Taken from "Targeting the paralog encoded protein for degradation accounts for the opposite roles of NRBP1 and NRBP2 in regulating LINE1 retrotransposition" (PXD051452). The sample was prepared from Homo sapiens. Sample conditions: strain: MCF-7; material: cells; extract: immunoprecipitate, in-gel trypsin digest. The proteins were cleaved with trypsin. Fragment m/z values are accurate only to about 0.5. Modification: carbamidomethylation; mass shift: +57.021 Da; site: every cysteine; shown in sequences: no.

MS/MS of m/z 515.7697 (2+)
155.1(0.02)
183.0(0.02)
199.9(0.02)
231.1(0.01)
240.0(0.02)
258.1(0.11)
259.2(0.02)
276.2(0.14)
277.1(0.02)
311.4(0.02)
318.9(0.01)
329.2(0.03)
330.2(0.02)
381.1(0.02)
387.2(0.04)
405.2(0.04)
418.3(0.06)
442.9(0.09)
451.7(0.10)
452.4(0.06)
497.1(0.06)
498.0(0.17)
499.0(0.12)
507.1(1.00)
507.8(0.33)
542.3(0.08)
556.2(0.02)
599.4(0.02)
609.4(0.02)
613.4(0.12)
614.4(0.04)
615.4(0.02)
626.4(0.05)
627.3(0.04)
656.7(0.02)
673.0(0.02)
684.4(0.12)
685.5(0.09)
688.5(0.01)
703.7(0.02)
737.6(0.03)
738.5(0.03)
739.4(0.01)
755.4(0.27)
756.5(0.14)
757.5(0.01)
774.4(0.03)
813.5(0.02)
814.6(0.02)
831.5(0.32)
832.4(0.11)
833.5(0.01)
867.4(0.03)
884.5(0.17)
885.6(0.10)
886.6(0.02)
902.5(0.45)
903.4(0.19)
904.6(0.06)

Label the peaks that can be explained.
b2-NH3 183.0; y2-H2O 258.1; y2 276.2; b3-H2O 329.2; y3-H2O 387.2; y3 405.2; b4 418.3; b8²⁺ or y8-H2O²⁺ 442.9; y8²⁺ 451.7; precursor-H2O²⁺ 507.1; y4 542.3; y5 613.4; y5 M+1 614.4; b6 626.4; y6 684.4; b7 755.4; b7 M+1 756.5; y7-H2O 813.5; y7 831.5; y7 M+1 832.4; b8-NH3 867.4; b8 884.5; b8 M+1 885.6; y8 902.5; y8 M+1 903.4

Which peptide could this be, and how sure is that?
KAFAAHEEK
P(correct): 99%

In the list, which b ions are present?
b4, b6, b7 and b8.

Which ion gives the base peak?
mz=507.1; ion=precursor-H2O²⁺; description=the whole peptide after loss of water